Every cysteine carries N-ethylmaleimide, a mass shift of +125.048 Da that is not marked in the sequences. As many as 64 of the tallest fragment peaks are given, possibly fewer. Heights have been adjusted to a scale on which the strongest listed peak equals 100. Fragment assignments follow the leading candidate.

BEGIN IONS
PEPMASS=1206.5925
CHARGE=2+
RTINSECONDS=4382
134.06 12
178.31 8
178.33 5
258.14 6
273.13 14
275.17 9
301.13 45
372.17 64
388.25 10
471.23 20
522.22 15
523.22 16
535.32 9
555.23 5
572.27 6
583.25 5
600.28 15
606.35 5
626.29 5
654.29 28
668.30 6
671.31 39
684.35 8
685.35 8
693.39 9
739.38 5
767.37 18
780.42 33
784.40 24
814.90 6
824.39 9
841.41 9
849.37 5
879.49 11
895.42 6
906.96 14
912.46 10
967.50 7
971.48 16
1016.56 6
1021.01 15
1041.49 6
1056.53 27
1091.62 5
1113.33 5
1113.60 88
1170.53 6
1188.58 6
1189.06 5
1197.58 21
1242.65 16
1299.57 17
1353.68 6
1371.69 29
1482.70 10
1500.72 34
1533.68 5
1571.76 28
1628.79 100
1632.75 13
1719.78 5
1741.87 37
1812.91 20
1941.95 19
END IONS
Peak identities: {"y2+ +QK": 275.17, "y3+ +L": 388.25, "y4+ +F": 535.32, "y5+ +A": 606.35, "y6+ +S": 693.39, "y7+ +S": 780.42, "y8+ +V": 879.49, "y9+ +H": 1016.56, "y10+ +P": 1113.60, "y11+ +E": 1242.65, "y12+ +E": 1371.69, "y13+ +E": 1500.72, "y14+ +A": 1571.76, "y15+ +G": 1628.79, "y15++": 814.90, "y16+ +L": 1741.87, "y17+ +A": 1812.91, "y17++": 906.96, "y18+ +E": 1941.95, "y18++": 971.48, "y19++ +V": 1021.01, "y20++ +A": 1056.53, "b2+ +NW": 301.13, "b3+ +A": 372.17, "b4+ +V": 471.23, "b5+ +E": 600.28, "b6+ +A": 671.31, "b7+ +L": 784.40, "b8+ +G": 841.41, "b9+ +A": 912.46, "b10+ +E": 1041.49, "b11+ +E": 1170.53, "b12+ +E": 1299.57, "b14+ +PH": 1533.68, "b15+ +V": 1632.75, "b16+ +S": 1719.78, "y2-NH3+": 258.14, "y12-H2O+": 1353.68, "y13-H2O+": 1482.70, "b5-NH3+": 583.25, "b6-NH3+": 654.29, "b7-NH3+": 767.37, "b8-NH3+": 824.39, "b9-NH3+": 895.42, "a2+": 273.13, "prec-H2O++": 1197.58}
Match: NWAVEALGAEEEPHVSSAFLQK
Posterior probability: 99%
Calculated mass: 2411.1757 Da
Matched intensity: 88%
Bond coverage: 19 of 21
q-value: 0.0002

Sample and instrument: Organisms in this study: Yarrowia lipolytica and Rhodotorula toruloides. Recorded for this sample: strain: IFO0880; material: cells; method: label-free data-dependent acquisition, Orbitrap Fusion Lumos. Proteins were cut into peptides with trypsin. Dissociation method: HCD.